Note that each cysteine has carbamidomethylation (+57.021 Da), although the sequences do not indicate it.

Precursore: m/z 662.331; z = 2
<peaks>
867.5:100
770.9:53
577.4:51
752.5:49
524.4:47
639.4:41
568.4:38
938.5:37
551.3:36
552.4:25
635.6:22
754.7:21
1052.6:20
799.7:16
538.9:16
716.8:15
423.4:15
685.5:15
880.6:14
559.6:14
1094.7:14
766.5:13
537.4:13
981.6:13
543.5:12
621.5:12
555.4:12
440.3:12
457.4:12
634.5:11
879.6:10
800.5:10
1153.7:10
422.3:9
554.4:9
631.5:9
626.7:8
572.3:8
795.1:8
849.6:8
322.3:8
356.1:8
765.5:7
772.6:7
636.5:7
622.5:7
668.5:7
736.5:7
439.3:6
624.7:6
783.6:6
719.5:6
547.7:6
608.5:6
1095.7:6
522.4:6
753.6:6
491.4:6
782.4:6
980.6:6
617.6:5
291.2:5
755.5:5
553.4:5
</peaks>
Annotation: {"322.3": "y2 +FR", "423.4": "y3 +T", "524.4": "y4 +T", "639.4": "y5 +D", "752.5": "y6 +L", "867.5": "y7 +D", "938.5": "y8 +A", "1052.6": "y9 +N", "1153.7": "y10 +T", "577.4": "y10^2", "457.4": "b5", "572.3": "b6 +D", "685.5": "b7 +L", "800.5": "b8 +D", "621.5": "y5-18", "849.6": "y7-18", "568.4": "y10-18^2", "439.3": "b5-18", "440.3": "b5-17", "554.4": "b6-18", "555.4": "b6-17", "668.5": "b7-17", "782.4": "b8-18", "783.6": "b8-17", "772.6": "a8", "753.6": "y6 iso1"}
Candidate: GLTNADLDTTFR (prob. 99%)
Modifications: none; Elemental formula: C56H90N16O21; Calculated monoisotopic mass: 1322.6466 Da; Cleavages seen: 9 of 11; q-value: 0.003; Observed mass: 1322.647 Da; Cleavage: one end was not made by the enzyme; Residues the ladder does not order: G1-L2, F11-R12

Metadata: The proteins had been digested by trypsin. The fragment scans are low resolution (about ±0.5 m/z).